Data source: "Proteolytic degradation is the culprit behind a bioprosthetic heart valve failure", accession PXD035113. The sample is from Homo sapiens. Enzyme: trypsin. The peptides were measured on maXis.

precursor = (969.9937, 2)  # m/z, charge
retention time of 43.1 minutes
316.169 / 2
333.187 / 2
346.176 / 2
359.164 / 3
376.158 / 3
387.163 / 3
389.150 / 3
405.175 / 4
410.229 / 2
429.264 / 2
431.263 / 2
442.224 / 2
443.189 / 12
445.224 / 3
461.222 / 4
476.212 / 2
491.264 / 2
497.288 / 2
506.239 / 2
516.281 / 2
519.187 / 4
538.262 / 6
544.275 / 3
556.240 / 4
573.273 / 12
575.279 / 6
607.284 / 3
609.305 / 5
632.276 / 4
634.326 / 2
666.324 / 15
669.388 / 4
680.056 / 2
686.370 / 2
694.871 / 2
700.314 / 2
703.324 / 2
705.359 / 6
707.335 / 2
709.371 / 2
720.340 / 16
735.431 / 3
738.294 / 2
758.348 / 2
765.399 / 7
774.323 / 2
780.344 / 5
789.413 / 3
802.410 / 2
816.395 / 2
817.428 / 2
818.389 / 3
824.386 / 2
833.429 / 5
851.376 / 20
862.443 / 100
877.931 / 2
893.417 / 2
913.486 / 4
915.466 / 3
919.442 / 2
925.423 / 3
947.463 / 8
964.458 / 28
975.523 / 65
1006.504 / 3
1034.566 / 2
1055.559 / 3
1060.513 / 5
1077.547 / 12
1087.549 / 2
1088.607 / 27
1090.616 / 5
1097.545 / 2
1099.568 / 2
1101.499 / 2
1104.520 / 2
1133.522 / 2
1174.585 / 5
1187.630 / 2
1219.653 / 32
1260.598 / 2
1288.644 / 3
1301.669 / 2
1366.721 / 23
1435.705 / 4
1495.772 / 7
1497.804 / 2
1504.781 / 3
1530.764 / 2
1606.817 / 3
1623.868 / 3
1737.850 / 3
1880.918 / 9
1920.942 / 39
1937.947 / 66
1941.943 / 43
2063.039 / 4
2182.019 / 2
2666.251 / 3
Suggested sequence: LAMQEFMILPVGAESFR
Chance of being right: 99%
Competing matches: -
Mods: none | Molecular formula: C88H139N21O24S2 | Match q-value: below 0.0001 | Organism: Homo sapiens
Matched peaks: b3 (316.17); internal MQE (389.15); internal QEF (405.18); y4 (538.26); b5-NH3 (556.24); b5 (573.27); y5 (609.31); y6 (666.32); b6-NH3 (703.32); b6 (720.34); y7 (765.40); b7 (851.38); y8 (862.44); y15^2 (877.93); b8 (964.46); y9 (975.52); b9-NH3 (1060.51); b9 (1077.55); y10 (1088.61); b10 (1174.59); y11 (1219.65); y12 (1366.72); y13 (1495.77); b14 (1530.76); y14-NH3 (1606.82); y15-NH3 (1737.85)